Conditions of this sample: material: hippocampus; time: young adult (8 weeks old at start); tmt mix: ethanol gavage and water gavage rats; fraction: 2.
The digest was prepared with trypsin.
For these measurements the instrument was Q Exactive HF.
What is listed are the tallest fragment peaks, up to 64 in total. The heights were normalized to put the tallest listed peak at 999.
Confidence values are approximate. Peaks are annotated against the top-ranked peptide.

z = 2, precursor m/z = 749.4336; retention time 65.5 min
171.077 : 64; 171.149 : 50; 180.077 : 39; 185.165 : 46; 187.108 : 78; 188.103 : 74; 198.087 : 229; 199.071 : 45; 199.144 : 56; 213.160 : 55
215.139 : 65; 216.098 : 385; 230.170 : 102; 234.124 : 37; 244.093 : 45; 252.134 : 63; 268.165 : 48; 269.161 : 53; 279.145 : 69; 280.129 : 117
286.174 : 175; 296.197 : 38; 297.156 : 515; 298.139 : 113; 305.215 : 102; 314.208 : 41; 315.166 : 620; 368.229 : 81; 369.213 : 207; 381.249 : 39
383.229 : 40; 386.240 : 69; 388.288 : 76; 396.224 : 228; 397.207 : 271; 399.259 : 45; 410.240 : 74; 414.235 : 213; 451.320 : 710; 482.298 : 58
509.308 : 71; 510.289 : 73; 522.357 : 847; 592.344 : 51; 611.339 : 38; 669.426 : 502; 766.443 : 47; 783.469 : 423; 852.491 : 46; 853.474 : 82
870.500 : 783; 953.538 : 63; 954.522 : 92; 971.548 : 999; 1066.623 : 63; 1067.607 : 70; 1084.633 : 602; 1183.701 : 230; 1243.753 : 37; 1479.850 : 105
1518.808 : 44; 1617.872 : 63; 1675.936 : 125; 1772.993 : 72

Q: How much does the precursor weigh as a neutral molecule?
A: The m/z less the proton mass (1.00728), all multiplied by 2, is 1496.853 Da.

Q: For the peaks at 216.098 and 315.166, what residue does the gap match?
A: The residue mass of valine (V) is 99.068, which matches the gap of 99.068.

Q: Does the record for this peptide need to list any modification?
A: Affirmative: a TMTpro tag on K11.

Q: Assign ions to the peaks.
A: y1 +K[TMTpro] (451.320) | y2 +A (522.357) | y3 +F (669.426) | y4 +N (783.469) | y5 +S (870.500) | y6 +T (971.548) | y7 +L (1084.633) | y8 +V (1183.701) | b2 +QS (216.098) | b3 +V (315.166) | b4 +V (414.235) | y4-17 (766.443) | y5-18 (852.491) | y5-17 (853.474) | y6-18 (953.538) | y6-17 (954.522) | y7-18 (1066.623) | y7-17 (1067.607) | b2-18 (198.087) | b2-17 (199.071) | b3-18 (297.156) | b3-17 (298.139) | b4-18 (396.224) | b4-17 (397.207) | b5-18 (509.308) | b5-17 (510.289) | b6-17 (611.339) | a2 (188.103) | a4 (386.240) | int VV-28 (171.149) | int VL-28 (185.165) | int SV (187.108) | int VV (199.144) | int VL (213.160) | int LT (215.139) | int SVV-18 (268.165) | int SVV (286.174) | int VLT-18 (296.197) | int VLT (314.208) | int SVVL (399.259) | cleaved tag (305.215)

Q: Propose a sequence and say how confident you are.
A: QSVVLTSNFAK[TMTpro], probability 0.99

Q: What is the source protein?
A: ADAM metallopeptidase domain 11 (Adam11, D4A6U1), residues 222 to 232.

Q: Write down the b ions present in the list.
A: b2, b3 and b4.